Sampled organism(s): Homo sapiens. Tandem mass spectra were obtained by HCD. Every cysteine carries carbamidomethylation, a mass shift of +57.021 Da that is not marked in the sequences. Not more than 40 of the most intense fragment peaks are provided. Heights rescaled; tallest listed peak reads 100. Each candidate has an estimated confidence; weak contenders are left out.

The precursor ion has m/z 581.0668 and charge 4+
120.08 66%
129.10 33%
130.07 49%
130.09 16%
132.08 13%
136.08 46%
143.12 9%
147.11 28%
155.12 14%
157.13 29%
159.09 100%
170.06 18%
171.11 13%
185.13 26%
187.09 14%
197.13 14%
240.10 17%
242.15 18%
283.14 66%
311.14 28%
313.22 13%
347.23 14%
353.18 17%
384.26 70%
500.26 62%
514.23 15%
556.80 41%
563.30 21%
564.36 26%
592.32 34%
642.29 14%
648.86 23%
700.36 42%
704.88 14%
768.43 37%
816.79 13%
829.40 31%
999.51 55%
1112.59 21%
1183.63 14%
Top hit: KALAPTWEQLALGLEHSETVK [99%]
Chemical formula: C105H169N27O32; Monoisotopic mass: 2320.2427 Da; Explained intensity: 65%; Cleavages seen: 12 of 20; Source protein: Thioredoxin domain-containing protein 5 (TXNDC5, Q8NBS9); Protein positions: 221-241
Peak annotations: 147.11 y1, 347.23 y3, 563.30 y5, 700.36 y6, 829.40 y7, 999.51 y9, 500.26 y9^2, 1112.59 y10, 556.80 y10^2, 1183.63 y11, 592.32 y11^2, 648.86 y12^2, 313.22 b3, 384.26 b4, 768.43 b7, 129.10 y1-H2O, 130.09 y1-NH3, 143.12 int LG-CO, 157.13 int AL-CO, 171.11 int LG, 185.13 int AL, 242.15 int QL, 514.23 int PTWE, 642.29 int PTWEQ, 159.09 immonium W